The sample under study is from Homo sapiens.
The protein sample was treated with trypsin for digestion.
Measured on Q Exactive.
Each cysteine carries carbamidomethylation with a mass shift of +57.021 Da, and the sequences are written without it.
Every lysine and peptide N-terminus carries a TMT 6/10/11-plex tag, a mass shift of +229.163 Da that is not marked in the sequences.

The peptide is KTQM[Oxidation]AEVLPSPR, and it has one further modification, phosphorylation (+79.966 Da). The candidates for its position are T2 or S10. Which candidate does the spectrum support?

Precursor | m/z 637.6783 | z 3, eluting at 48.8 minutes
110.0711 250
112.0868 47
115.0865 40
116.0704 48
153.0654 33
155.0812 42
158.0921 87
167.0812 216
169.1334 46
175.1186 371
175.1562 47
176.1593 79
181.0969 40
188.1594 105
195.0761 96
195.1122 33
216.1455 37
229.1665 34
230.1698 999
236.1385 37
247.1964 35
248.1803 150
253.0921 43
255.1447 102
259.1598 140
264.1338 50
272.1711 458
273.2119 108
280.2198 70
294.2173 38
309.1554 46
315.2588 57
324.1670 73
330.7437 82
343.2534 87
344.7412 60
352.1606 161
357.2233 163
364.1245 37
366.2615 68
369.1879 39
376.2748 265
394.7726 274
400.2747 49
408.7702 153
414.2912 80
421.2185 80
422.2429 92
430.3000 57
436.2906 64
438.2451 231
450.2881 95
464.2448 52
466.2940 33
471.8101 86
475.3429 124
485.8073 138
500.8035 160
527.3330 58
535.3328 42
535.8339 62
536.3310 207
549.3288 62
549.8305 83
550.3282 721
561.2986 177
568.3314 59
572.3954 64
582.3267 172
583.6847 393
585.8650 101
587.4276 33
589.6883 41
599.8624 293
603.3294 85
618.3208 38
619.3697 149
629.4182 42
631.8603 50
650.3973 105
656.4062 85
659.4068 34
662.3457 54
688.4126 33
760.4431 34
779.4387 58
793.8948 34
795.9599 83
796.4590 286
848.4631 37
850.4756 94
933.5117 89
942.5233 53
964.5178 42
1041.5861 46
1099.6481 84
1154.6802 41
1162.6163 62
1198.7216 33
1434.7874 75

Supporting ion data: b2++ at 344.7412, b3++ at 408.7702 and b6++ at 582.3267. Fit: S10, not T2. KTQM[Oxidation]AEVLPS[Phospho]PR, with S10 as the site.

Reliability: 99%
Explained peaks:
112.0868 → immonium R-NH3
158.0921 → y1-NH3
175.1186 → y1
230.1698 → tag ion
255.1447 → y2-NH3
272.1711 → y2
294.2173 → b1++
344.7412 → b2++
408.7702 → b3++
438.2451 → y4-H3PO4
582.3267 → b6++
587.4276 → b1
631.8603 → b7++
650.3973 → y6-H3PO4
779.4387 → y7-H3PO4
850.4756 → y8-H3PO4
1099.6481 → b6-CH4SO
1198.7216 → b7-CH4SO